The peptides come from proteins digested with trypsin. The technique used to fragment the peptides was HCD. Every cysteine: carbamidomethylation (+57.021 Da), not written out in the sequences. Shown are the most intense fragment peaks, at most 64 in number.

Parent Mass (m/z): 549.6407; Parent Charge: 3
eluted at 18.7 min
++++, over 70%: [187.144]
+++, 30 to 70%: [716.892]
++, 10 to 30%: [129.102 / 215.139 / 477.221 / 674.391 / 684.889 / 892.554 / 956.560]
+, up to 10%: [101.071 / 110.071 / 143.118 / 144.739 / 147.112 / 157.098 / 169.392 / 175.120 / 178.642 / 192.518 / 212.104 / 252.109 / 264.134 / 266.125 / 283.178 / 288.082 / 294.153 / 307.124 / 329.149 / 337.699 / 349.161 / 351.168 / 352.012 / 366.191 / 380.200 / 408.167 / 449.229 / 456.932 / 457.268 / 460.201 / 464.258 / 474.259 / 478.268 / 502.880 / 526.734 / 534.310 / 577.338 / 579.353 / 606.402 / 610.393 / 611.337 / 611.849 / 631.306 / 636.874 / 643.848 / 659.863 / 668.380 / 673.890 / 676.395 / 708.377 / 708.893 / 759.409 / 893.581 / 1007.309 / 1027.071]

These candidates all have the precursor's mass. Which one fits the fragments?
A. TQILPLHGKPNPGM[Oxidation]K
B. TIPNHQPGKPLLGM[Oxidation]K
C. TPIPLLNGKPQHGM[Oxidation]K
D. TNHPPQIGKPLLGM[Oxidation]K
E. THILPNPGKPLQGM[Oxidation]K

Answer: B
b and y ions matched in the spectrum: 3 for A, 11 for B, 3 for C, 7 for D and 3 for E.

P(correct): 99%
Identified fragments: 101.071 is imm. Q; 110.071 is imm. H; 129.102 is y1-H2O; 147.112 is y1; 187.144 is a2; 212.104 is internal-PN; 215.139 is b2; 252.109 is internal-NH; 266.125 is internal-HQ; 283.178 is internal-PGK; 294.153 is y2; 337.699 is y6(2+); 349.161 is internal-PNH; 351.168 is y3; 464.258 is y4; 477.221 is internal-PNHQ; 478.268 is b9-H2O(2+); 534.310 is y10-NH3(2+); 577.338 is y5; 606.402 is internal-PGKPLL; 610.393 is y6-CH4SO; 611.337 is y11(2+); 659.863 is y12-NH3(2+); 668.380 is b13-H2O(2+); 674.391 is y6; 684.889 is y13-CH4SO(2+); 708.377 is y13-NH3(2+); 716.892 is y13(2+); 956.560 is y9